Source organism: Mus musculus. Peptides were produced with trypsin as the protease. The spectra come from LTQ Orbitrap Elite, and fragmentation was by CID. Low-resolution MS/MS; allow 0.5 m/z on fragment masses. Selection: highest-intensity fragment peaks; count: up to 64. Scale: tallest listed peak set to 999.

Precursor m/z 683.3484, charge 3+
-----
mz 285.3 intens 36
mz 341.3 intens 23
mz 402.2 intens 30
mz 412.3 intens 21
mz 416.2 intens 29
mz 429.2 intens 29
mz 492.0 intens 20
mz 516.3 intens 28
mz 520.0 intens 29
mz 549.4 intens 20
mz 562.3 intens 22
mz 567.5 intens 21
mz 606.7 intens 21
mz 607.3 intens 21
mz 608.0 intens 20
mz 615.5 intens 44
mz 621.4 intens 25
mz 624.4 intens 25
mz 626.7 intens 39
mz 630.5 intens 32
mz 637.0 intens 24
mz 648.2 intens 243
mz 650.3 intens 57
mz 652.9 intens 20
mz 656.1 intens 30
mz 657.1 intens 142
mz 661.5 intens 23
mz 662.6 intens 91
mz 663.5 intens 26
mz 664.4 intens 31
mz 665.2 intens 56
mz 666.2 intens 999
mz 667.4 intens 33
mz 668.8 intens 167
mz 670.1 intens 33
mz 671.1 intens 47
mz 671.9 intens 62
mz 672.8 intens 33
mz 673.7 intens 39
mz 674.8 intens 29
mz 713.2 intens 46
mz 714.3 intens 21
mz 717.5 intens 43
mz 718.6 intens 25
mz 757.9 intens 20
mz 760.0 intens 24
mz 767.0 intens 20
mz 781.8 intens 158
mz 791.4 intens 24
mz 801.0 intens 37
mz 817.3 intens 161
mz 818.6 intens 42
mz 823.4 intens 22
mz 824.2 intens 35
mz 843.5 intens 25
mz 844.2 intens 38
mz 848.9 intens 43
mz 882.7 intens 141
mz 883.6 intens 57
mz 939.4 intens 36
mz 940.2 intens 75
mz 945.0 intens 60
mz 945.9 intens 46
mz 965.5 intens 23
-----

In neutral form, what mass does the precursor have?
Multiplying (m/z − 1.00728) by 3 gives a neutral mass of 2047.023 Da.

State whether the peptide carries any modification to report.
Yes, it bears carbamidomethylation on the N-terminus and carbamidomethylation on C7.

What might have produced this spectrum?
* [Carbamidomethyl]-INMAHLC[Carbamidomethyl]IAGSHAVNGVAR | 85%

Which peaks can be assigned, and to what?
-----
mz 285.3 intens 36 b2
mz 341.3 intens 23 unknown
mz 402.2 intens 30 y4
mz 412.3 intens 21 unknown
mz 416.2 intens 29 b3
mz 429.2 intens 29 unknown
mz 492.0 intens 20 unknown
mz 516.3 intens 28 y5
mz 520.0 intens 29 unknown
mz 549.4 intens 20 unknown
mz 562.3 intens 22 unknown
mz 567.5 intens 21 unknown
mz 606.7 intens 21 unknown
mz 607.3 intens 21 unknown
mz 608.0 intens 20 unknown
mz 615.5 intens 44 unknown
mz 621.4 intens 25 unknown
mz 624.4 intens 25 b5
mz 626.7 intens 39 unknown
mz 630.5 intens 32 unknown
mz 637.0 intens 24 unknown
mz 648.2 intens 243 unknown
mz 650.3 intens 57 unknown
mz 652.9 intens 20 unknown
mz 656.1 intens 30 unknown
mz 657.1 intens 142 unknown
mz 661.5 intens 23 unknown
mz 662.6 intens 91 unknown
mz 663.5 intens 26 unknown
mz 664.4 intens 31 unknown
mz 665.2 intens 56 unknown
mz 666.2 intens 999 unknown
mz 667.4 intens 33 unknown
mz 668.8 intens 167 unknown
mz 670.1 intens 33 unknown
mz 671.1 intens 47 unknown
mz 671.9 intens 62 unknown
mz 672.8 intens 33 unknown
mz 673.7 intens 39 unknown
mz 674.8 intens 29 unknown
mz 713.2 intens 46 unknown
mz 714.3 intens 21 unknown
mz 717.5 intens 43 unknown
mz 718.6 intens 25 unknown
mz 757.9 intens 20 unknown
mz 760.0 intens 24 unknown
mz 767.0 intens 20 unknown
mz 781.8 intens 158 y15(2+)
mz 791.4 intens 24 unknown
mz 801.0 intens 37 unknown
mz 817.3 intens 161 y16(2+)
mz 818.6 intens 42 unknown
mz 823.4 intens 22 y8
mz 824.2 intens 35 unknown
mz 843.5 intens 25 unknown
mz 844.2 intens 38 unknown
mz 848.9 intens 43 unknown
mz 882.7 intens 141 y17(2+)
mz 883.6 intens 57 unknown
mz 939.4 intens 36 unknown
mz 940.2 intens 75 unknown
mz 945.0 intens 60 unknown
mz 945.9 intens 46 unknown
mz 965.5 intens 23 unknown
-----

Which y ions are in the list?
y4, y5, y8, y15, y16 and y17.

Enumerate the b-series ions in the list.
b2, b3 and b5.

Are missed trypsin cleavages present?
None were missed.